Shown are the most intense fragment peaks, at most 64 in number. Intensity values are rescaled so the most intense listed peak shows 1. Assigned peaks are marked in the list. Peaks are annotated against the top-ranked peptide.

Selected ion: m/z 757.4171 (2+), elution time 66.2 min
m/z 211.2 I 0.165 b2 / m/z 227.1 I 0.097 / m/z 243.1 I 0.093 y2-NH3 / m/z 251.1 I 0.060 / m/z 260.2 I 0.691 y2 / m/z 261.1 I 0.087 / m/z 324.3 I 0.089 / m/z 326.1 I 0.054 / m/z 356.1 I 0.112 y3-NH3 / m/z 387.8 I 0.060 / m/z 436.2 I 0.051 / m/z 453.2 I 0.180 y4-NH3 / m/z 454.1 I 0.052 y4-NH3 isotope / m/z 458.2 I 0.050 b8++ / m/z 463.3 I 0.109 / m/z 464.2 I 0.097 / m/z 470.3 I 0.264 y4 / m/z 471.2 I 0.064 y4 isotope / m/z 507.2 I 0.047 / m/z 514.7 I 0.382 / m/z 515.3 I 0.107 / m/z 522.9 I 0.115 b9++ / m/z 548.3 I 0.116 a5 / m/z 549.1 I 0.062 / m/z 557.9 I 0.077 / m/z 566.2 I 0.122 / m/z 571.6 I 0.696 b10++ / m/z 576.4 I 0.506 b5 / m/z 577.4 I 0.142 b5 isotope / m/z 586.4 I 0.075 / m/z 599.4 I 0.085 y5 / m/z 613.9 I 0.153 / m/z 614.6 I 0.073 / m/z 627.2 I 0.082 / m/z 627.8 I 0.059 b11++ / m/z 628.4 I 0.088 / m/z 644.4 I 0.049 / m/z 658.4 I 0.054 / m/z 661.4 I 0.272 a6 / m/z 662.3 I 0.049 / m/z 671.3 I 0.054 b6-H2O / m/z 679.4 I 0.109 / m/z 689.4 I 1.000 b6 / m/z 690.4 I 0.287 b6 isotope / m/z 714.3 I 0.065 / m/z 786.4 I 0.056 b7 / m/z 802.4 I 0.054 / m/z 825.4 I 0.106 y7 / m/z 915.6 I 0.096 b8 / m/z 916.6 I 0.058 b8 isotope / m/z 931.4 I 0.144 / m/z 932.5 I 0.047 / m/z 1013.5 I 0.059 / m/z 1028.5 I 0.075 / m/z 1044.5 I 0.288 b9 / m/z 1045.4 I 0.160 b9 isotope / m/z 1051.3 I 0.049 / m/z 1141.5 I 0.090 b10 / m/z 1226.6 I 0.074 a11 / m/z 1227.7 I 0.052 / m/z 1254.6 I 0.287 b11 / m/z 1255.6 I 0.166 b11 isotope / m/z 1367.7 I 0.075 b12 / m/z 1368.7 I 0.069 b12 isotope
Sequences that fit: {"IPEVHIPEEPILQ": "50%", "IPEVHIPEEPLLQ": "50%"}
These differ only by I and L, which have the same mass.
Precursor neutral mass: 1512.820 Da

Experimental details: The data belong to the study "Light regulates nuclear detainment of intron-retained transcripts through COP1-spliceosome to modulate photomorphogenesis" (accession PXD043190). Organism of origin: Arabidopsis thaliana. Recorded for this sample: genotype: DCS6 overexpression (YFP tag); treatment: immunoprecipitation bait DCS6 (YFP tag). Digest: trypsin. Instrument used: Orbitrap Fusion. Fragmentation used: HCD. Expect fragment mass errors of up to 0.5 m/z.